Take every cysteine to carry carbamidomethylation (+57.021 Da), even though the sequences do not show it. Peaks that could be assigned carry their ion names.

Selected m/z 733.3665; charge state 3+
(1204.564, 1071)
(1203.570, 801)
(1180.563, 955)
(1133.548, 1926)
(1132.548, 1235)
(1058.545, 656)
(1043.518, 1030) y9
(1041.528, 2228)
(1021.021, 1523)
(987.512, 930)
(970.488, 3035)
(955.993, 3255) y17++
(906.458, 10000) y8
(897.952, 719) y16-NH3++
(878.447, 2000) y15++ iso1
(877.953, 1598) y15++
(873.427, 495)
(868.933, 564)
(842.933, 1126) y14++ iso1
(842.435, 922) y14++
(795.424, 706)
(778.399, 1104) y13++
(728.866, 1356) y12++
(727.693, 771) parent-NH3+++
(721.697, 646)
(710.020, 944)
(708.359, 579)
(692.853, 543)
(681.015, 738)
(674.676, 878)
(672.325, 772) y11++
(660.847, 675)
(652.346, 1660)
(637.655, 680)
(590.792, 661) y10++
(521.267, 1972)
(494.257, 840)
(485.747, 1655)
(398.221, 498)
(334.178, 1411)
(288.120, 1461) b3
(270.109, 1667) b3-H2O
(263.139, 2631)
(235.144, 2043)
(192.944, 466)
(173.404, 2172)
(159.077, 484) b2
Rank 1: ASEVGAQVLYHHESIEATTR
Estimated confidence: very high, 99%
Competing matches: n/a
Molecular formula: C94H148N28O33
Monoisotopic mass: 2197.0764 Da
Bond coverage: 10 of 19
From protein: Putative oxidoreductasec (FEAC_04140, A0A0D8FWK3)
Position in protein: 119-138
Taxon: Ferrimicrobium acidiphilum
Measured neutral mass: 2197.078 Da
Stretches of unproven order: A1-S2, V4-G5, E13-R20

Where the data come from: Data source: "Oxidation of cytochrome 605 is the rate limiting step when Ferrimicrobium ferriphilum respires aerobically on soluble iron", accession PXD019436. The biological material was derived from Ferrimicrobium acidiphilum DSM 19497. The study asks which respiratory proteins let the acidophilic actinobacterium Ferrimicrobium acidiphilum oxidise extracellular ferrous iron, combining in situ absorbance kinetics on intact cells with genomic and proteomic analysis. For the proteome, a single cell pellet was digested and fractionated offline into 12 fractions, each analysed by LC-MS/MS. Sample details: strain: DSM 19497; material: cells. The proteins had been digested by trypsin. Spectra from Orbitrap Fusion, fragmentation method HCD.